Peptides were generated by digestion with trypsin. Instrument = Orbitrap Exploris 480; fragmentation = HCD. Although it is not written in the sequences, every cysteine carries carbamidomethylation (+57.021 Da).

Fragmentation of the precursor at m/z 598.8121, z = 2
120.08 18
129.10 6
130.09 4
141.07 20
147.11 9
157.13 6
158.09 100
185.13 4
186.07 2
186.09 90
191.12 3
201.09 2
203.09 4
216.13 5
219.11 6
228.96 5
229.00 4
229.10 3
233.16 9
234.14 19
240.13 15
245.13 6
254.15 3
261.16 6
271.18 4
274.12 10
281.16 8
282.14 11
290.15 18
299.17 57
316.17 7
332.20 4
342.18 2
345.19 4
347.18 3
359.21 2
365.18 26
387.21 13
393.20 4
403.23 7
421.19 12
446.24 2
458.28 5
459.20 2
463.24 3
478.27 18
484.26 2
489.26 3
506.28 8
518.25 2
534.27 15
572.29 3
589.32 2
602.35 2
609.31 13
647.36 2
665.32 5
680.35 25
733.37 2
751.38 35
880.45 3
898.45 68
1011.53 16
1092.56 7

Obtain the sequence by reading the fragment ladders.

The neutral mass of the precursor (m/z 598.8121, 2+) is 1195.610 Da.

For the y series, read from the C-terminus and start from water plus a proton (19.018):
y1 147.11: +128.09 = K
y2 234.14: +87.03 = S
y3 365.18: +131.04 = M
y4 478.27: +113.09 = L/I
y5 609.31: +131.04 = M
y6 680.35: +71.04 = A
y7 751.38: +71.03 = A
y8 898.45: +147.07 = F
y9 1011.53: +113.08 = L/I
Last y -> MH+ (whole peptide): 185.09 = a gap consistent with A + N, or G + Q

Starting from a proton (1.007), the b series reads from the N-terminus:
b2 186.09: +185.08 = a gap consistent with A + N, or G + Q
b3 299.17: +113.08 = L/I
b4 446.24: +147.07 = F

Reading, N- to C-terminus: (185.08 Da)LFAAMLMSK (unresolved stretches are given as masses). Mass does not tell L from I, so L stands for either.

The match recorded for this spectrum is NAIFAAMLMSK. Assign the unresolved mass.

- NA: calculated 185.080, observed 185.08
Total: 1195.609 Da calculated, 1195.610 Da from the precursor.

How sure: confident
Ion assignments:
147.11  y1
234.14  y2
365.18  y3
478.27  y4
609.31  y5
680.35  y6
751.38  y7
898.45  y8
1011.53  y9
186.09  b2
299.17  b3
446.24  b4
129.10  y1-H2O
130.09  y1-NH3
216.13  y2-H2O
347.18  y3-H2O
733.37  y7-H2O
281.16  b3-H2O
282.14  b3-NH3
158.09  a2
271.18  a3
157.13  int(AI-CO)
185.13  int(AI)
191.12  int(FA-CO)
203.09  int(AM)
219.11  int(FA)
233.16  int(IF-CO)
245.13  int(ML)
261.16  int(IF)
274.12  int(AAM)
290.15  int(FAA)
316.17  int(AML)
332.20  int(AIF)
387.21  int(AAML)
403.23  int(AIFA)
421.19  int(FAAM)
120.08  imm(F)